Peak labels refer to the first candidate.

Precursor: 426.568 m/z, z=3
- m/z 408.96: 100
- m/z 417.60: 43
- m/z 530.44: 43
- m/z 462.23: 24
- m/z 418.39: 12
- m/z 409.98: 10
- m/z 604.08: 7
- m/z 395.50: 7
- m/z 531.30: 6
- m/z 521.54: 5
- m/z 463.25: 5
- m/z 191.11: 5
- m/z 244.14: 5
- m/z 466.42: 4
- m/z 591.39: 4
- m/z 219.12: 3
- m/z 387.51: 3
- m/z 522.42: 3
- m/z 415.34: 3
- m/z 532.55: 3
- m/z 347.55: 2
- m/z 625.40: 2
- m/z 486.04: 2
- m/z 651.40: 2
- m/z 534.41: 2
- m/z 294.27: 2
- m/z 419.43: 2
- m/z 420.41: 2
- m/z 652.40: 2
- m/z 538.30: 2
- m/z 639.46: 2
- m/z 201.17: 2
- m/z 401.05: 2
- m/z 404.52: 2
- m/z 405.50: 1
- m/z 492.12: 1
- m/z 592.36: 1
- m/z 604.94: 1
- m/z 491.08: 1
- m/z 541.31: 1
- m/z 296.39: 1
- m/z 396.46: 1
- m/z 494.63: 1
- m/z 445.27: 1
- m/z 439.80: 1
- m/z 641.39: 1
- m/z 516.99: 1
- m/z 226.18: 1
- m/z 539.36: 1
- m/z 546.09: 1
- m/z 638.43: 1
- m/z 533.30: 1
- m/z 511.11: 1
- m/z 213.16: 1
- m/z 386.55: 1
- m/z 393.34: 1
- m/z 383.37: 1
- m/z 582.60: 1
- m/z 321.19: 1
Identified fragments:
* 591.39 = y5
* 408.96 = y7^2+ +PK
* 466.42 = y8^2+ +D
* 530.44 = y9^2+ +Q
* 604.08 = y10^2+ +F
* 219.12 = b2 +AF
* 462.23 = b4 +QD
* 191.11 = a2
* 463.25 = b4 iso1
* 592.36 = y5 iso1
Candidate: AFQDPKPTFVK (near certain, 99%)
Calculated mass: 1276.6816 Da; Bond coverage: 5 of 10; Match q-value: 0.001; Neutral mass: 1276.682 Da; Residues whose order the peaks leave open: P5-K6, P7-K11

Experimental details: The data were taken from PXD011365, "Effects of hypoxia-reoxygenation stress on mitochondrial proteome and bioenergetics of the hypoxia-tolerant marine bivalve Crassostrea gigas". Species sampled: Magallana gigas. Experimental condition: material: gill mitochondria; extract: phosphoprotein-enriched mitochondrial proteins. The enzyme used for digestion was trypsin. Fragment masses are of low resolution, good to about 0.5 m/z.